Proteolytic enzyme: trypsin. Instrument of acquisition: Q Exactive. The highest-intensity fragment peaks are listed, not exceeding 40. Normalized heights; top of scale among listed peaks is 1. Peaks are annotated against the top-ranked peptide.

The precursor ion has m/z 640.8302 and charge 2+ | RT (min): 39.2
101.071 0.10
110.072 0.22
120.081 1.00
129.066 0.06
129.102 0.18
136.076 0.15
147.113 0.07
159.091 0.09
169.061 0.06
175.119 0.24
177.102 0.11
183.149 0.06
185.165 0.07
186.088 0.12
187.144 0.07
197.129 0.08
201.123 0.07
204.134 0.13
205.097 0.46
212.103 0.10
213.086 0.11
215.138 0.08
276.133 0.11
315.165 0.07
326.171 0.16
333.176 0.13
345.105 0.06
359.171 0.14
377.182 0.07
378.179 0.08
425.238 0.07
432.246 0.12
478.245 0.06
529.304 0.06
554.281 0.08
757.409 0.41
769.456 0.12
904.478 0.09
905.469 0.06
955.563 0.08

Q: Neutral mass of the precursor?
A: 1279.646 Da, i.e. (m/z − 1.00728) × 2.

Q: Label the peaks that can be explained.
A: y1 +K 147.113, y2 +G 204.134, y3 +E 333.176, y4 +V 432.246, y7 +PDI 757.409, y8 +F 904.478, b2 +FG 205.097, b3 +A 276.133, b4 +T 377.182, y1-H2O 129.102, y3-H2O 315.165, b4-H2O 359.171, a2 177.102, internal GA-CO 101.071, internal GA 129.066, internal PD 213.086, internal PDI 326.171, internal PDIV 425.238, internal PDIVE 554.281, imm F 120.081

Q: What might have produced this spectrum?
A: FGATFPDIVEGK
Posterior probability: 99%

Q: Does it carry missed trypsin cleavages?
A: Missed cleavages: none.

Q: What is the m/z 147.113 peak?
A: m/z 147.113 is identified as y1, representing the last residue (K), charge 1+.